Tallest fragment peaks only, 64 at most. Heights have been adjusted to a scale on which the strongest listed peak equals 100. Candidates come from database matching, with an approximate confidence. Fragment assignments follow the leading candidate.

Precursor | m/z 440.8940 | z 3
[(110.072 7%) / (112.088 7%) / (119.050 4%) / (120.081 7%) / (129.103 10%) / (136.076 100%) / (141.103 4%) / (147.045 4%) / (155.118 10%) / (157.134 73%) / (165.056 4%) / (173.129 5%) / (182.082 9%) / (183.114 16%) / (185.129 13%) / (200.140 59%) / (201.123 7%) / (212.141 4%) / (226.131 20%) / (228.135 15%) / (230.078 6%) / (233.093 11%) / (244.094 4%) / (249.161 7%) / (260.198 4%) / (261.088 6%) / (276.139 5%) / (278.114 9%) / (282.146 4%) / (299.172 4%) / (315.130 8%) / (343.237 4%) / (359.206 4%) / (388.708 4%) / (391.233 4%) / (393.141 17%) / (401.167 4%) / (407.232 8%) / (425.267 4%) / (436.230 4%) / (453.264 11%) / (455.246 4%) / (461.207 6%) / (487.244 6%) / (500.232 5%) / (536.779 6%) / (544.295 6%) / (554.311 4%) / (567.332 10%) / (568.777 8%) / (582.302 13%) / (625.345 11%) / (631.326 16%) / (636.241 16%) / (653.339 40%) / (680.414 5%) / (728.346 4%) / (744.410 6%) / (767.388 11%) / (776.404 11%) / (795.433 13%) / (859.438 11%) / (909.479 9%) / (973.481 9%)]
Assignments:
y2	260.198
y3	407.232
y4	544.295
y5	631.326
y6	744.410
y7	859.438
y8	973.481
y8^2+	487.244
y9^2+	568.777
b2	185.129
y3-CH4SO	343.237
y6-CH4SO	680.414
y8-CH4SO	909.479
y8-CH4SO^2+	455.246
y9-CH4SO^2+	536.779
a2	157.134
int. YND	393.141
int. SHM[Oxidation]K	500.232
imm(H)	110.072
imm(Y)	136.076
Candidate: ALYNDISHM[Oxidation]KI
Confidence in the match: 99%
Other contenders: none
Molecular formula: C58H93N15O18S; Precursor error: +4.4 ppm; Explained intensity: 43%; Precursor neutral mass: 1319.660 Da; Order not fixed by the main ion series: A1-L2, K10-I11

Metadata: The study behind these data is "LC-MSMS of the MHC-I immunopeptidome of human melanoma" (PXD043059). Sample source (organism): Homo sapiens. Experimental condition: extract: MHC class I immunoprecipitated peptides. Protease treatment was omitted before the peptides were measured. Spectrometer: orbitrap.